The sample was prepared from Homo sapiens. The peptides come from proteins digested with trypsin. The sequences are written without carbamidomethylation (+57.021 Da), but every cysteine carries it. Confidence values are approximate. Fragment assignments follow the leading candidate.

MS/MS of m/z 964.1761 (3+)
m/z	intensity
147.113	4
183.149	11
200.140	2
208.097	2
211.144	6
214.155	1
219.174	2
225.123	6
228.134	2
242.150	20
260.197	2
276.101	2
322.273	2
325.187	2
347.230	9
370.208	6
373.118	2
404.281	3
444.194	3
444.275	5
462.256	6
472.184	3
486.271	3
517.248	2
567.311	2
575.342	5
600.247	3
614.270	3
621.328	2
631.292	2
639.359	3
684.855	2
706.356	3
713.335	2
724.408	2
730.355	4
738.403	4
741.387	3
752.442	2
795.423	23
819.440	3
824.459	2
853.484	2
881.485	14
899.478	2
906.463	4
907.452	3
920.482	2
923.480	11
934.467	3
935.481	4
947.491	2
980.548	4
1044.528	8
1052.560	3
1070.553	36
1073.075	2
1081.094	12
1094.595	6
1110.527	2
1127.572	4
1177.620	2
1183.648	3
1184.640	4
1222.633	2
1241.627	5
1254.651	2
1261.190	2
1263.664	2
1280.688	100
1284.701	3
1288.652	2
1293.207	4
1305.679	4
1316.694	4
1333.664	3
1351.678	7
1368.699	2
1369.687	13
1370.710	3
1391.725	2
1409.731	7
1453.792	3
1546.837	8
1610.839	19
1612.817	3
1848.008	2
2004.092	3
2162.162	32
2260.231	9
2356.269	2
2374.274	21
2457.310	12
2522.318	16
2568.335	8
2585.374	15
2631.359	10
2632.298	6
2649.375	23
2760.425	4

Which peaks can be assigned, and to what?
147.113 (y1 +K), 260.197 (y2 +L), 347.230 (y3 +S), 462.256 (y4 +D), 575.342 (y5 +I), 738.403 (y6 +Y), 795.423 (y7 +G), 923.480 (y8 +Q), 1070.553 (y9 +F), 1183.648 (y10 +I), 1280.688 (y11 +P), 1409.731 (y12 +E), 1081.094 (y19²⁺), 2260.231 (y20 +V), 2374.274 (y21 +N), 2649.375 (y23 +QM[Oxidation]), 242.150 (b2 +LQ), 370.208 (b3 +Q), 517.248 (b4 +M[Oxidation]), 631.292 (b5 +N), 730.355 (b6 +V), 1044.528 (b9 +GTR), 1254.651 (b11 +PI), 1368.699 (b12 +N), 684.855 (b12²⁺), 1610.839 (b14 +LE), 906.463 (y8-NH3), 1263.664 (y11-NH3), 1391.725 (y12-H2O), 2356.269 (y21-H2O), 2457.310 (y22-CH4SO), 2585.374 (y23-CH4SO), 2760.425 (y24-NH3), 225.123 (b2-NH3), 713.335 (b6-NH3), 1351.678 (b12-NH3), 1546.837 (b14-CH4SO), 214.155 (a2), 183.149 (internal-PI-CO), 200.140 (internal-IN-CO), 211.144 (internal-PI), 228.134 (internal-IN), 276.101 (internal-QM[Oxidation]), 325.187 (internal-PIN), 486.271 (internal-PIFQ), 567.311 (internal-PINLE), 706.356 (internal-PIFQGY)

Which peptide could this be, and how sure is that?
LQQM[Oxidation]NVGTRPINLEPIFQGYIDSLK
Assignment confidence: 0.99

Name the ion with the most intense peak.
Peak at m/z 1280.688, assigned y11: the last 11 residues (PIFQGYIDSLK), charge 1+.

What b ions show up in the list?
b2, b3, b4, b5, b6, b9, b11, b12 and b14.